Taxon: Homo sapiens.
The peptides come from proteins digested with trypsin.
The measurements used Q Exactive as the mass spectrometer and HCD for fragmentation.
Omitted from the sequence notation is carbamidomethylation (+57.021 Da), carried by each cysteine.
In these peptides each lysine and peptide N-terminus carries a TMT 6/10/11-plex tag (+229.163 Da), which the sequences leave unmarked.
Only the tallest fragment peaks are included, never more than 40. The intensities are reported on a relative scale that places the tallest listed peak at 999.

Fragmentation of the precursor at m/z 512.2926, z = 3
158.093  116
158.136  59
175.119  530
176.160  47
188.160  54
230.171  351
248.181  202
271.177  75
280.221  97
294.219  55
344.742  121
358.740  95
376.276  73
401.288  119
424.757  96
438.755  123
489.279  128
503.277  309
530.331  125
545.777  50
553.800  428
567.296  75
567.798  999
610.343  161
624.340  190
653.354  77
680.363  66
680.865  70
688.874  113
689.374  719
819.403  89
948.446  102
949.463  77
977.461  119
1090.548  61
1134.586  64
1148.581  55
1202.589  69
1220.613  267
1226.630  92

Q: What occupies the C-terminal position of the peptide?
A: Arginine, R.

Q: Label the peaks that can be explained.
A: 175.12 (y1); 401.29 (y3); 530.33 (y4); 819.40 (y6); 948.45 (y7); 294.22 (b1++); 358.74 (b2++); 438.76 (b3++); 503.28 (b4++); 1134.59 (b5); 567.80 (b5++); 624.34 (b6++); 158.09 (y1-NH3); 271.18 (y2-NH3); 230.17 (cleaved tag)

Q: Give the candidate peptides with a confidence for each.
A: KECEEIIR, confident

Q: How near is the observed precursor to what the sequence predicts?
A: Using the theoretical m/z of 512.2936, one obtains an error of -2.0 ppm.

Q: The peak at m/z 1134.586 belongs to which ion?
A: The m/z 1134.586 peak is b5, meaning the first 5 residues (KECEE), charge 1+.